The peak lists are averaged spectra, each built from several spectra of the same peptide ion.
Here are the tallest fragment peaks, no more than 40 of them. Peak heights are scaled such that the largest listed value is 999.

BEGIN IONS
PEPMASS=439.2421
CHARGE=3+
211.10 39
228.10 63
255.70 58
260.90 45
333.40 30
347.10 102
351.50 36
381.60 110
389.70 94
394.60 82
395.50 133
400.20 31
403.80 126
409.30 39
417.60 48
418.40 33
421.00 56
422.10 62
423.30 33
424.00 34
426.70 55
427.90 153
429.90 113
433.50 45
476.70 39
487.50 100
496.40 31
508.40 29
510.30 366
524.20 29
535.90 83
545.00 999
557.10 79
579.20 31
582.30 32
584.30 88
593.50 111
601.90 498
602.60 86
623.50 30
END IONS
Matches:
1) LNDRPPLYTAR 0.99
Modified residues: none; Calculated mass: 1314.7044 Da; Share of listed intensity explained: 57%; Source protein: tRNA-dihydrouridine(47) synthase [NAD(P)(+)] (dus3, Q9UTH9); Protein positions: 561-571; Taxon: Schizosaccharomyces pombe; Order taken from the database: P5-L7, T9-R11
Fragment assignments: b2-NH3 at 211.10; y3 at 347.10; b7-H2O²⁺ at 394.60; b7²⁺ at 403.80; y7²⁺ at 409.30; y8²⁺ at 487.50; y4 at 510.30; b9²⁺ or y9-H2O²⁺ at 535.90; y9²⁺ at 545.00; y10²⁺ at 601.90

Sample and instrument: The sample material stems from Schizosaccharomyces pombe. Acquired with CID fragmentation. Fragment m/z values are accurate only to about 0.5.